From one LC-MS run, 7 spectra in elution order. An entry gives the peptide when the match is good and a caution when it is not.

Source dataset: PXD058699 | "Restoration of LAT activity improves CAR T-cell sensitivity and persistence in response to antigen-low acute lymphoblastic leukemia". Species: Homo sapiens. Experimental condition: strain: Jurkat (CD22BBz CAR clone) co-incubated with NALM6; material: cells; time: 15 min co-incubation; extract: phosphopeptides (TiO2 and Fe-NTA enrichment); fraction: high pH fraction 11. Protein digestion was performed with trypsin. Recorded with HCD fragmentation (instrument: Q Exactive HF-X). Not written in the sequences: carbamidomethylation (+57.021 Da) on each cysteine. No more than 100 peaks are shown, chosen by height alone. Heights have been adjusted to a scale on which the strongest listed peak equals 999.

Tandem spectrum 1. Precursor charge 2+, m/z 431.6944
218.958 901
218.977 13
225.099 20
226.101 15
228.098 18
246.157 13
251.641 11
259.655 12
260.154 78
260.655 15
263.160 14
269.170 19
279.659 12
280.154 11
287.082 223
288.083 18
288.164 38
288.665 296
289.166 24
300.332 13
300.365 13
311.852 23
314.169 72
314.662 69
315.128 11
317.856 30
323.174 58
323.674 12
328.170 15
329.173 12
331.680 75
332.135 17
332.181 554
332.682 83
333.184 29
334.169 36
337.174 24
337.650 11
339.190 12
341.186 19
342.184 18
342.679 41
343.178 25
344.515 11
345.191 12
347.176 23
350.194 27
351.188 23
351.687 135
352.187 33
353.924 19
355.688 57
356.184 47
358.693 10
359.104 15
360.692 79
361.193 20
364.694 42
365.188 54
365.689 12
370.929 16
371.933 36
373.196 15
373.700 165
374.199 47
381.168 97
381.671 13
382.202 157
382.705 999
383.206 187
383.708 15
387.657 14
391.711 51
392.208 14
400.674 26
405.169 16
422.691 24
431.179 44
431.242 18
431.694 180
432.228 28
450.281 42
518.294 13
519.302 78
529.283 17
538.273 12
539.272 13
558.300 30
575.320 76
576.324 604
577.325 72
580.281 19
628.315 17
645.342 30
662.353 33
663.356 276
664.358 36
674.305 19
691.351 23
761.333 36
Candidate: no reliable match

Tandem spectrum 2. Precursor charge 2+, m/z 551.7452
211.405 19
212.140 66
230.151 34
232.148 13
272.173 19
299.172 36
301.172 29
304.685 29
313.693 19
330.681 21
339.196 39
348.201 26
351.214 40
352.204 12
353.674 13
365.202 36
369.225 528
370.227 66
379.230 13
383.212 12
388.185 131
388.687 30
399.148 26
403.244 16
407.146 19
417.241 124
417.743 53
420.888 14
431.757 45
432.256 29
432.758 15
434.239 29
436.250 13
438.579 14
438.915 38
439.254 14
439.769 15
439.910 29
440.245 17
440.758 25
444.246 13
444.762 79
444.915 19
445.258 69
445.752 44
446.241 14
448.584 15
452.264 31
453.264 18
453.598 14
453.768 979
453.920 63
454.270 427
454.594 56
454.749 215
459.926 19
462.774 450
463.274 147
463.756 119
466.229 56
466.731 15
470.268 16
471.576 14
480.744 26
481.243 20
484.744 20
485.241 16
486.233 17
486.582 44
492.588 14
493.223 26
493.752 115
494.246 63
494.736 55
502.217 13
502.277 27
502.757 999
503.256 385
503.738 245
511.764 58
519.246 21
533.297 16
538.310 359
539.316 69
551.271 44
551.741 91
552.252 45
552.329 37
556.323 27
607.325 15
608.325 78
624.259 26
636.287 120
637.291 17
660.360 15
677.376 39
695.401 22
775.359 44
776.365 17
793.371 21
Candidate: TKS[Phospho]RT[Phospho]PPR
Confidence in the match: uncertain, 60%
Other possibilities: T[Phospho]KSRT[Phospho]PPR - outside chance, 10%; none of these - outside chance, 30%
Too few site-determining ions to place the modification firmly.
Annotation (first sequence):
mz,ion
212.140,b2-18
230.151,b2
272.173,y2
299.172,b3-98
304.685,y5-98^2
351.214,y3-18
352.204,y3-17
353.674,y5^2
369.225,y3
370.227,y3+i
388.185,y6-98^2
388.687,y6-98^2+i
452.264,y4-98
453.264,y4-98+i
502.757,prec-98^2
503.256,prec-98^2+i
551.741,prec^2
636.287,b5-98
637.291,b5-98+i
775.359,y6-98
776.365,y6-98+i

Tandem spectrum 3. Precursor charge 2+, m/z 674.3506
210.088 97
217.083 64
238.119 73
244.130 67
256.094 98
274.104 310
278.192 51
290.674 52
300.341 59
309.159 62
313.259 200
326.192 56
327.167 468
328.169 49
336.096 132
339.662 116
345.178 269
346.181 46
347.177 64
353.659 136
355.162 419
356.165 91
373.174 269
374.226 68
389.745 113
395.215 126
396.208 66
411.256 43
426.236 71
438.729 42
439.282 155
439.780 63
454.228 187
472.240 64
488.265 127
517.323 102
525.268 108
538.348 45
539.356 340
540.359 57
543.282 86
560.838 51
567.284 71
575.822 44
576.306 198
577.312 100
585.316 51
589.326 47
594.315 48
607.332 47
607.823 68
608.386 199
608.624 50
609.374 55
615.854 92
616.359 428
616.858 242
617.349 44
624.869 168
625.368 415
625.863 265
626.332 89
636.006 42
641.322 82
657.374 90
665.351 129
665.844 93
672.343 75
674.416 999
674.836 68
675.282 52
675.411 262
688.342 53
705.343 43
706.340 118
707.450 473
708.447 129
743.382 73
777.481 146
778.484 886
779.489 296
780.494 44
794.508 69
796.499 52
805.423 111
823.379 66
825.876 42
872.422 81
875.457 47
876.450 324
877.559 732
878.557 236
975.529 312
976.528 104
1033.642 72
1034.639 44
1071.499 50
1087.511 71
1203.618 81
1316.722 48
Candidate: no reliable match

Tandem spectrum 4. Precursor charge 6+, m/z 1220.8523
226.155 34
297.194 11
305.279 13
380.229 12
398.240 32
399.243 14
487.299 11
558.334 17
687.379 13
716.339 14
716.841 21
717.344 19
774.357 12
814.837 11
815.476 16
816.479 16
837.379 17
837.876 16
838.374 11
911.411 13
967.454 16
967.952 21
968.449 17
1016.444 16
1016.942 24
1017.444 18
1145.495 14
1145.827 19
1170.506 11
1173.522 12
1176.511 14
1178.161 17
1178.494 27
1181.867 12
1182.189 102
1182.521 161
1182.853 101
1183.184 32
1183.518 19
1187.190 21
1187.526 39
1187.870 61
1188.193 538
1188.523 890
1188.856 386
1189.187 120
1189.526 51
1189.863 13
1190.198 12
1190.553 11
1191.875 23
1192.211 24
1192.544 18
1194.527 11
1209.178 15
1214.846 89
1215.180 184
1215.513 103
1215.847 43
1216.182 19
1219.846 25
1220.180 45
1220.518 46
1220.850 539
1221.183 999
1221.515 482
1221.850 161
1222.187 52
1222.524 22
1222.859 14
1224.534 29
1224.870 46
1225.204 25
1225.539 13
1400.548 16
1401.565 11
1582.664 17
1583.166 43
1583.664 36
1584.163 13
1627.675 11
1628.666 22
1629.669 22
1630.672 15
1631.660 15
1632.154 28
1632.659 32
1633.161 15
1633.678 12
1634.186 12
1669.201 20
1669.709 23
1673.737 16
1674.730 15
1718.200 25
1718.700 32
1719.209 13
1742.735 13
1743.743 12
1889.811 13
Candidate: no reliable match

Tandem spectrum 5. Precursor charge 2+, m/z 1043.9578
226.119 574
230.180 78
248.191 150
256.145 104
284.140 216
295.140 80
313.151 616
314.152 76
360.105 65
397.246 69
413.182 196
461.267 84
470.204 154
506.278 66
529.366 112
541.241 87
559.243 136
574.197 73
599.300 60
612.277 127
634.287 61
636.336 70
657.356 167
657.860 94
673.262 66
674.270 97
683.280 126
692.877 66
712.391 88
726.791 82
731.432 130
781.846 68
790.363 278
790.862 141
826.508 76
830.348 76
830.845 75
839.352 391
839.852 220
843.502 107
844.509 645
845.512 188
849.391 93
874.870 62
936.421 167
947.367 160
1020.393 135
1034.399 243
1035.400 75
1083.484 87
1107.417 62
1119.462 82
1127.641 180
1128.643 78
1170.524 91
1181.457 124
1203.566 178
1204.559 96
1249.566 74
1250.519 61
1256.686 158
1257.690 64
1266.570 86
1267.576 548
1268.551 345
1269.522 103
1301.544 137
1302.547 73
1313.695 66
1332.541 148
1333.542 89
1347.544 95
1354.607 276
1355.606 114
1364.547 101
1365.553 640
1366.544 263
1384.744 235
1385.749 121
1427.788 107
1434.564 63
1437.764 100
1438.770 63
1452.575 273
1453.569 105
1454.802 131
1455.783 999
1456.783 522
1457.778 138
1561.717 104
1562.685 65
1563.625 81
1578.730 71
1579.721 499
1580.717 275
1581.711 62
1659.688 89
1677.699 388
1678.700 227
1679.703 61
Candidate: no peptide assigned

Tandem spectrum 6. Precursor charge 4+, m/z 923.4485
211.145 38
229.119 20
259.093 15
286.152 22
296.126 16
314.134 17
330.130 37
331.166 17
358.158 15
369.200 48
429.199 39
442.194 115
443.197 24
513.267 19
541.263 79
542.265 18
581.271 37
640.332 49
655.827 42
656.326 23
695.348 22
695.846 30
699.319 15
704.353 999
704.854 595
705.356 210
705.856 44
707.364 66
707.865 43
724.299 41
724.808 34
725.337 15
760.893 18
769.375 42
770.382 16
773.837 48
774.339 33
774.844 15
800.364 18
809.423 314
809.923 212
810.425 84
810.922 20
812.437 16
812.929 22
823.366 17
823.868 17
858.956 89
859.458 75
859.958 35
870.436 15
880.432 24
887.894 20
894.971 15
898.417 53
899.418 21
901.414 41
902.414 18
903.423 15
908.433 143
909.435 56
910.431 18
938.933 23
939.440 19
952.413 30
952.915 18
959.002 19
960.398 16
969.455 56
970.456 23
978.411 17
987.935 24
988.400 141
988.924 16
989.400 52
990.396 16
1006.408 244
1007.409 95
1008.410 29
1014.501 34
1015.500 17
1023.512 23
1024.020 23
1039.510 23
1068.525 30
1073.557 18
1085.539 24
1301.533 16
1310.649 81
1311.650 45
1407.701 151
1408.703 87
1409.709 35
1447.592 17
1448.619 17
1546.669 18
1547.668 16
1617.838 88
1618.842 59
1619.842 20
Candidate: ERPES[Phospho]PMVPSEQVVEEAVPLPPQALTTSQDGHR
Confidence in the match: secure, 99%
Other possibilities: none in contention
PTMs: phosphorylation on S5
Chemical formula: C154H249N44O57PS
Cleavages seen: 18 of 32
Source protein: FK506-binding protein 15 (FKBP15, Q5T1M5)
Residues the ladder does not order: E1-R2, P3-V8, P9-Q12, P22-Q23, S28-D30, G31-R33
Annotation:
mz,ion
211.145,internal-PL
229.119,internal-VE
259.093,internal-EE
286.152,b2
296.126,internal-PSE-18
314.134,internal-PSE
330.130,internal-EEA
369.200,y3
429.199,internal-VEEA
442.194,internal-PSEQ
443.197,internal-PSEQ+i
541.263,internal-PSEQV
542.265,internal-PSEQV+i
581.271,b5-98
640.332,internal-PSEQVV
655.827,y12^2
656.326,y12^2+i
695.348,y13-18^2
695.846,y13-17^2
699.319,y6
704.353,y13^2
704.854,y13^2+i
705.356,y13^2+2i
705.856,y13^2+3i
724.299,b12^2
724.808,b12^2+i
760.893,y14^2
773.837,b13^2
774.339,b13^2+i
774.844,b13^2+2i
800.364,y7
809.423,y15^2
809.923,y15^2+i
810.425,y15^2+2i
810.922,y15^2+3i
823.366,b14^2
823.868,b14^2+i
858.956,y16^2
859.458,y16^2+i
859.958,y16^2+2i
887.894,b15^2
901.414,y8
902.414,y8+i
903.423,y8+2i
908.433,b8-98
909.435,b8-98+i
910.431,b8-98+2i
938.933,b17-98^2
939.440,b17-98^2+i
952.413,b16^2
952.915,b16^2+i
959.002,y18^2
978.411,a8
987.935,b17^2
988.400,b8-18
989.400,b8-18+i
990.396,b8-18+2i
1006.408,b8
1007.409,b8+i
1008.410,b8+2i
1014.501,y9
1015.500,y9+i
1023.512,y19^2
1024.020,y19^2+i
1085.539,y10
1301.533,b11-18
1310.649,y12
1311.650,y12+i
1407.701,y13
1408.703,y13+i
1409.709,y13+2i
1447.592,b12
1546.669,b13
1547.668,b13+i
1617.838,y15
1618.842,y15+i
1619.842,y15+2i

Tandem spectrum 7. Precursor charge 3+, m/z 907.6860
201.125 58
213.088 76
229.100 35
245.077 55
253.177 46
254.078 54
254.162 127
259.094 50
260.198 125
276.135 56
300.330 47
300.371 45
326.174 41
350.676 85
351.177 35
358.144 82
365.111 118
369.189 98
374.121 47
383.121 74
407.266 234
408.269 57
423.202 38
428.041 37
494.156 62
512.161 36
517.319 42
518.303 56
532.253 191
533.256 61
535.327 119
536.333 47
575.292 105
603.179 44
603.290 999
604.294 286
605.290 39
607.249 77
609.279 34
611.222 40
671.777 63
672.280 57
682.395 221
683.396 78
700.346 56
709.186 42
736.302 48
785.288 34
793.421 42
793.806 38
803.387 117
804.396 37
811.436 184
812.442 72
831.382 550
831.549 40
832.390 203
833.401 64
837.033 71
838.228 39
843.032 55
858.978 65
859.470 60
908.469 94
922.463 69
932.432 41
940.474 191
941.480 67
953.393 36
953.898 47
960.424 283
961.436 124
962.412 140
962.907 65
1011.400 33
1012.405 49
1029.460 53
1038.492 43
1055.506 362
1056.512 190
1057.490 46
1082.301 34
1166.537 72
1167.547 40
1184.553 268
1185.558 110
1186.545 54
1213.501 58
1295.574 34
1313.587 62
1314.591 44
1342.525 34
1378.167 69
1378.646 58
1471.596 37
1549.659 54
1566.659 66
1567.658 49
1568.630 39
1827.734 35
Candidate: none found